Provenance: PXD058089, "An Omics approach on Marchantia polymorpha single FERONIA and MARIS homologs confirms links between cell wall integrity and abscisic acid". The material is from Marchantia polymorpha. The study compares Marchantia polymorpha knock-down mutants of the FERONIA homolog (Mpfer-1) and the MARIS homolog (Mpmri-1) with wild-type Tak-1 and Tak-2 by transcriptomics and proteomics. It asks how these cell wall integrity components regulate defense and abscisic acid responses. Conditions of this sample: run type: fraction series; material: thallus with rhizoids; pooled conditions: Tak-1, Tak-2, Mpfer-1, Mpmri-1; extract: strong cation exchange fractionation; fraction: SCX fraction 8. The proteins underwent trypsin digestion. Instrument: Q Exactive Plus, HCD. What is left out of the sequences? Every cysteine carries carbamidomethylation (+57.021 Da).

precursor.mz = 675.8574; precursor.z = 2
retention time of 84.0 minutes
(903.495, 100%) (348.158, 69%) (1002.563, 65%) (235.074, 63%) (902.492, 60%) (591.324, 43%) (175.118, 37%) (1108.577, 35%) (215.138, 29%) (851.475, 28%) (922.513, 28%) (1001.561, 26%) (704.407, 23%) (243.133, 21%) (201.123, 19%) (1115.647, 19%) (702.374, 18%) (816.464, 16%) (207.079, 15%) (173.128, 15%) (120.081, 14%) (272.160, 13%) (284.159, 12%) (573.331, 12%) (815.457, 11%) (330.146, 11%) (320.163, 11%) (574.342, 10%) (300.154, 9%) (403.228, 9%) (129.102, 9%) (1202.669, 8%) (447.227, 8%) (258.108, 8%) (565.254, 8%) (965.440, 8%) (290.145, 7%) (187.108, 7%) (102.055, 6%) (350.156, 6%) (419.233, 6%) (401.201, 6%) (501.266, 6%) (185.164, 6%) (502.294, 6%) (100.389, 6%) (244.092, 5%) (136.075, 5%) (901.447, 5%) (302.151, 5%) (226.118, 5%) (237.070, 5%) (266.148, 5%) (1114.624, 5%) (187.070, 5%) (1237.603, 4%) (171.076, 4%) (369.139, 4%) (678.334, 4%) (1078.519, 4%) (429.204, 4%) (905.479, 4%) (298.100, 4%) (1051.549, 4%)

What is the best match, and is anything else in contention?
LEGEAFLPTFAR, 99%

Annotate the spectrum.
591.324 is y5, 175.118 is y1, 1108.577 is y10, 215.138 is a2, 851.475 is y7, 922.513 is y8, 704.407 is y6, 243.133 is b2, 120.081 is immonium F, 272.160 is a3, 300.154 is b3, 258.108 is GEA internal, 102.055 is immonium E, 905.479 is y8-17, 1051.549 is y9

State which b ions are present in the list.
b2 and b3.

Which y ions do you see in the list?
y1, y5, y6, y7, y8, y9 and y10.

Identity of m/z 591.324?
The m/z 591.324 peak is y5, meaning the last 5 residues (PTFAR), charge 1+.

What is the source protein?
Proteasome activator subunit 4 (MARPO_0069s0005, A0A2R6WP86), residues 1335 to 1346.